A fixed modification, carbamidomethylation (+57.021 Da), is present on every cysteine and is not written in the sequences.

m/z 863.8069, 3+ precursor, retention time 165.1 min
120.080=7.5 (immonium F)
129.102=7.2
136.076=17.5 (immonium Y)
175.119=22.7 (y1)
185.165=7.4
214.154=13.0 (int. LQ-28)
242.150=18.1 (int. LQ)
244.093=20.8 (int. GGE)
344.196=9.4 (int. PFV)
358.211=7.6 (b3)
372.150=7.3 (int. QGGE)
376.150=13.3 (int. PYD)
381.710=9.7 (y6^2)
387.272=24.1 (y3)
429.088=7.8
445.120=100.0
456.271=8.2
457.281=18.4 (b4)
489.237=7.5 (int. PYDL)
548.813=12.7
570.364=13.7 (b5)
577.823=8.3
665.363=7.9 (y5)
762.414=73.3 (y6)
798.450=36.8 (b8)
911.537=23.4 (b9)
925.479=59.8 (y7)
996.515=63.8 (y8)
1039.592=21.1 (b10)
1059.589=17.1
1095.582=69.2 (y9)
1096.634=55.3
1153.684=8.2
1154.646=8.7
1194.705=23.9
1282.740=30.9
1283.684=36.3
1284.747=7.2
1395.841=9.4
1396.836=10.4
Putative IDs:
1. IPFVLGGNLQGGELVVAYPYDLVR (confidence 99%)
Modifications: none
Chemical formula: C122H189N29O33
Theoretical neutral mass: 2588.4003 Da
Precursor mass error: -0.5 ppm
Matched intensity: 61%
Protein match: Inactive carboxypeptidase-like protein X2 (CPXM2, Q8N436)
Protein positions: 508-531
Organism: Homo sapiens
Measured neutral mass: 2588.399 Da
Residues the ladder does not order: I1-F3, G6-N8, G11-V15, Y20-D21, L22-V23

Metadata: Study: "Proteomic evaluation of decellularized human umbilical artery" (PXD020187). The analysed material came from Homo sapiens. Experimental condition: material: umbilical artery; treatment: native (not decellularized). Protease for the digest: trypsin. The spectra come from LTQ, and fragmentation was by HCD.